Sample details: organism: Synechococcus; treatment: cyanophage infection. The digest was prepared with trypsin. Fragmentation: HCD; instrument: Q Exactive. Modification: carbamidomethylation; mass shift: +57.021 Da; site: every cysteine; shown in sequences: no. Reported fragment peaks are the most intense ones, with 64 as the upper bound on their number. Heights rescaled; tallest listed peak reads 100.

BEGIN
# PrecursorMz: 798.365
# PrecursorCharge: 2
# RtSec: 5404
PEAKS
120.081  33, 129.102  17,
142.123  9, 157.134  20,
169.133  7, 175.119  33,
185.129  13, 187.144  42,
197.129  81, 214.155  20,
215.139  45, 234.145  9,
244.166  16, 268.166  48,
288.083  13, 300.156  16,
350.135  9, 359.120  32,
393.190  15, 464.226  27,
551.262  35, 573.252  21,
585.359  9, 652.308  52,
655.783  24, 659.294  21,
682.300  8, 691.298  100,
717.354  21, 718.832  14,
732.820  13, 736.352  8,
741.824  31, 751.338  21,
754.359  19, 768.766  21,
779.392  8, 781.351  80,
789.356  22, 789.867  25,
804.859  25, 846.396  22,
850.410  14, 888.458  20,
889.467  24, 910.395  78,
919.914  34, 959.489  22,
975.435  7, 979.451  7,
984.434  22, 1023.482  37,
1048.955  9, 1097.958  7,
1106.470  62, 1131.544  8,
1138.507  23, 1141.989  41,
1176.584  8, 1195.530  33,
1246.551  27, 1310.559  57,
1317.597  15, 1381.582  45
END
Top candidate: ITAN[+0.9840]GDLEETSAAM[+15.9949]R (0.99)
Molecular formula: C63H106N18O28S
Bonds covered: 13 of 14
Measured neutral mass: 1594.715 Da
What each peak is: 175.119 = y1; 187.144 = a2; 197.129 = b2-H2O; 215.139 = b2; 268.166 = b3-H2O; 288.083 = internal N[+0.9840]GD; 359.120 = internal AN[+0.9840]GD; 393.190 = y3; 464.226 = y4; 551.262 = y5; 573.252 = b6; 652.308 = y6; 655.783 = y12^2; 682.300 = y13-H2O^2; 691.298 = y13^2; 717.354 = y7-CH4SO; 732.820 = y14-H2O^2; 741.824 = y14^2; 781.351 = y7; 789.356 = prec-H2O^2; 846.396 = y8-CH4SO; 910.395 = y8; 1023.482 = y9; 1138.507 = y10; 1195.530 = y11; 1246.551 = y12-CH4SO; 1310.559 = y12; 1317.597 = y13-CH4SO; 1381.582 = y13